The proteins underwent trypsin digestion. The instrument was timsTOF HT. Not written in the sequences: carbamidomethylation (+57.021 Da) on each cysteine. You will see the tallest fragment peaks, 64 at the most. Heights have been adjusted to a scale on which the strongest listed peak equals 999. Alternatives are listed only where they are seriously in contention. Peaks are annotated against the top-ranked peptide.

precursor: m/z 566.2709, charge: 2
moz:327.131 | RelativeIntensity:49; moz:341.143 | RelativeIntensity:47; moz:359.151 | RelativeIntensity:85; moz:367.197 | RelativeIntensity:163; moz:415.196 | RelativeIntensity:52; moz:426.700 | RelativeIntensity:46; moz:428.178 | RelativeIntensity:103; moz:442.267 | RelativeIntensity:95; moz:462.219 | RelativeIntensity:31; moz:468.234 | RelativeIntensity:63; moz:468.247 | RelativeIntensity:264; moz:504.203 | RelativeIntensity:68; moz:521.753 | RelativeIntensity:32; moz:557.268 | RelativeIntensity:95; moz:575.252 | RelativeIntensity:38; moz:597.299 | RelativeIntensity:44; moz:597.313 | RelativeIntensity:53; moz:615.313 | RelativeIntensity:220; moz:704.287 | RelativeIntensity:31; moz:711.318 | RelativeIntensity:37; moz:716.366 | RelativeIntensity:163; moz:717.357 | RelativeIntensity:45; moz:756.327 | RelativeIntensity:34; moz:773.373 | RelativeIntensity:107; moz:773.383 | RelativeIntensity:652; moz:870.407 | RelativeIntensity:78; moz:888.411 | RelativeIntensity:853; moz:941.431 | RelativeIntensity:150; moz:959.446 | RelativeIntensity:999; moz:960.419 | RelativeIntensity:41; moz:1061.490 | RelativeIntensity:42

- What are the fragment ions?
  341.143 -> b4-18, 367.197 -> y3, 468.247 -> y4, 557.268 -> precursor-18(2+), 597.299 -> y5-18, 615.313 -> y5, 716.366 -> y6, 773.383 -> y7, 888.411 -> y8, 941.431 -> y9-18, 959.446 -> y9

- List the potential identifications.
  ATAN(+0.98)GTFTYGK
Reliability: 99%

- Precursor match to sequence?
  The error is +2.5 ppm relative to the theoretical m/z of 566.2695.